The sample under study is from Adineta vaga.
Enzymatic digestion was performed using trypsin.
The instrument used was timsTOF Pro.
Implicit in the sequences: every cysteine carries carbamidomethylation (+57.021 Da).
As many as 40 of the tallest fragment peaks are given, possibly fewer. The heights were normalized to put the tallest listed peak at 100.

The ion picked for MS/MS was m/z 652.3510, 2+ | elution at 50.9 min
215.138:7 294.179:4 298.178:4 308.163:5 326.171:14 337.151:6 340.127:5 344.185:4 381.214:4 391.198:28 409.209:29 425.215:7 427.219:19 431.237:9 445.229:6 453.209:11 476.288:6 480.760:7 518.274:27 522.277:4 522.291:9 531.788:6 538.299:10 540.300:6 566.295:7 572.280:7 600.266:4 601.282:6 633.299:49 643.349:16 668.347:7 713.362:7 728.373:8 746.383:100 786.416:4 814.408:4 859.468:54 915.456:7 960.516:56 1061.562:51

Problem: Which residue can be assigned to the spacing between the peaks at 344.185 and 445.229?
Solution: The observed gap, 101.044, agrees with the residue mass of threonine (T), 101.048.

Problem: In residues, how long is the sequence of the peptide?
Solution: Its length is 11 residues.

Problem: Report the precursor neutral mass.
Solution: 1302.687 Da, found by subtracting 1.00728 from the m/z and multiplying the difference by 2.

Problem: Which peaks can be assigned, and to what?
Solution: y2 294.179; y3 431.237; y4 518.274; y5 633.299; y6 746.383; y7 859.468; y8 960.516; y8^2 480.760; y9 1061.562; b3 344.185; b4 445.229; b7 786.416; y6-18 728.373; y9-18^2 522.277; b3-18 326.171; b4-18 427.219; b5-18 540.300; a2 215.138; parent-18^2 643.349; int. DSH 340.127; int. LDSH 453.209

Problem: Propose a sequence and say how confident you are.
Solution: ELTTILDSHFK
P(correct): 0.99
Other candidates: none

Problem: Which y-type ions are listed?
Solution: y2, y3, y4, y5, y6, y7, y8 and y9.

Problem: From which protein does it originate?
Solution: IPO4/5-like TPR repeats domain-containing protein (JYZ213_LOCUS26809, A0A814W2M3, Adineta steineri), residues 998 to 1008 (other genes whose proteins hold it: 4).

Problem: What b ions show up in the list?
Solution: b3, b4 and b7.

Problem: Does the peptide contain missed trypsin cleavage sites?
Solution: No missed cleavages.